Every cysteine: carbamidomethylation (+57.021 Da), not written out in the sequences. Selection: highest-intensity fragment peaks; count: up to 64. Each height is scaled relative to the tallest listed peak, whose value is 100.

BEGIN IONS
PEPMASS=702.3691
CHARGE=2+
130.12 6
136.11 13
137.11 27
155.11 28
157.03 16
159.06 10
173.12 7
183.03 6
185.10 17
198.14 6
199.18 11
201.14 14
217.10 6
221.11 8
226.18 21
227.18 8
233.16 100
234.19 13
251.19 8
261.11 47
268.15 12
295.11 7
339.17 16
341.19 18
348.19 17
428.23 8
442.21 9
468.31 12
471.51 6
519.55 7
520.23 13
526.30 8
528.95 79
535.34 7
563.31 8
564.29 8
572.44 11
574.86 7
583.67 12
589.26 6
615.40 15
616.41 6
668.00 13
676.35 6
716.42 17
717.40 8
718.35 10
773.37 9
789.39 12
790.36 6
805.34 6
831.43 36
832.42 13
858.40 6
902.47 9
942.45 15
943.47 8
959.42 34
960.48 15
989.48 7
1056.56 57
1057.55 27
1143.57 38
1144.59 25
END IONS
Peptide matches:
- FLSPQDTFEALK(+8.01) (0.99)
Mods: a heavy SILAC label on K12; Formula: C59[13C]6H98N12[15N]2O20; Precursor error: +0.9 ppm; Intensity explained: 68%; Bond coverage: 10 of 11; Protein's organism: Homo sapiens
Identified fragments: 155.11 -> y(1), 268.15 -> y(2), 339.17 -> y(3), 468.31 -> y(4), 615.40 -> y(5), 716.42 -> y(6), 831.43 -> y(7), 959.42 -> y(8), 1056.56 -> y(9), 528.95 -> y(9)^2, 1143.57 -> y(10), 572.44 -> y(10)^2, 261.11 -> b(2), 348.19 -> b(3), 789.39 -> b(7), 137.11 -> y(1)-18, 251.19 -> y(2)-17, 942.45 -> y(8)-17, 563.31 -> y(10)-18^2, 428.23 -> b(4)-17, 233.16 -> a(2), 616.41 -> y(5) M+1, 717.40 -> y(6) M+1, 790.36 -> b(7) M+1, 832.42 -> y(7) M+1, 943.47 -> y(8)-17 M+1, 960.48 -> y(8) M+1, 1057.55 -> y(9) M+1, 1144.59 -> y(10) M+1

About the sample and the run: Species: Homo sapiens. These spectra were measured on Orbitrap Fusion. MS2 resolution: low (0.5 m/z tolerance).